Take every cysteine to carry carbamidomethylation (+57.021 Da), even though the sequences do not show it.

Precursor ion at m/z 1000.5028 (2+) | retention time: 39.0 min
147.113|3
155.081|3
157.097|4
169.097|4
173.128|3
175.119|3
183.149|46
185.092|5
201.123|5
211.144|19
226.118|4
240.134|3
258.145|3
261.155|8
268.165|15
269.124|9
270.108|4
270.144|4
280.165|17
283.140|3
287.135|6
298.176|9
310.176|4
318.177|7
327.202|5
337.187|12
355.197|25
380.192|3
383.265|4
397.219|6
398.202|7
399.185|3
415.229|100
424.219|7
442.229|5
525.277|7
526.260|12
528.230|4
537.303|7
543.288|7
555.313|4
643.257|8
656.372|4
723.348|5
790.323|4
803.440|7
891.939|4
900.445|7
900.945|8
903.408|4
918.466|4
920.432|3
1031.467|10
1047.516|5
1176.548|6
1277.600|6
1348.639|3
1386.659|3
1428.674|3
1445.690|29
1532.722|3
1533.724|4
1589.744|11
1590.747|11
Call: ISPIGSPATEEDFLQPGNK [0.99]
Modified residues: none; Precursor mass error: +0.6 ppm; Matched intensity: 85%; Cleavages seen: 17 of 18; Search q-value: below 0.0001; Source protein: Fructose-1,6-bisphosphatase class 1 (fbp, B6EPV3); Observed mass: 1998.991 Da
Fragment annotation: {"147.113": "y1", "155.081": "int(PG)", "157.097": "int(SP-CO)", "169.097": "int(PA)", "173.128": "a2", "183.149": "int(PI-CO)", "185.092": "int(SP)", "201.123": "b2", "211.144": "int(PI)", "226.118": "int(QP)", "240.134": "int(IGS-H2O)", "258.145": "int(IGS)", "261.155": "y2", "268.165": "int(PIG)", "269.124": "int(PGN)", "270.144": "int(PAT)", "280.165": "b3-H2O", "283.140": "int(QPG)", "298.176": "b3", "318.177": "y3", "355.197": "int(SPIG)", "397.219": "y4-H2O", "398.202": "y4-NH3", "399.185": "int(PATE)", "415.229": "y4", "526.260": "y5-NH3", "528.230": "int(PATEE)", "537.303": "b6-H2O", "543.288": "y5", "555.313": "b6", "643.257": "int(PATEED)", "656.372": "y6", "723.348": "y13^2+", "803.440": "y7", "891.939": "y17-NH3^2+", "900.445": "y17^2+", "900.945": "y17^2+ isotope", "918.466": "y8", "1047.516": "y9", "1176.548": "y10", "1277.600": "y11", "1348.639": "y12", "1428.674": "y13-NH3", "1445.690": "y13", "1532.722": "y14", "1533.724": "y14 isotope", "1589.744": "y15", "1590.747": "y15 isotope"}

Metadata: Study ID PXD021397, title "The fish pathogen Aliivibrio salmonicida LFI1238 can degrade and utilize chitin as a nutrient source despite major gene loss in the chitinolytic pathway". The sample was prepared from Aliivibrio salmonicida LFI1238. Experimental condition: strain: LFI1238; medium: minimal medium with 1% beta-chitin as sole carbon source; time: mid-exponential phase. Digestion protease: trypsin. Mass spectrometer: Q Exactive. Fragmentation method: HCD.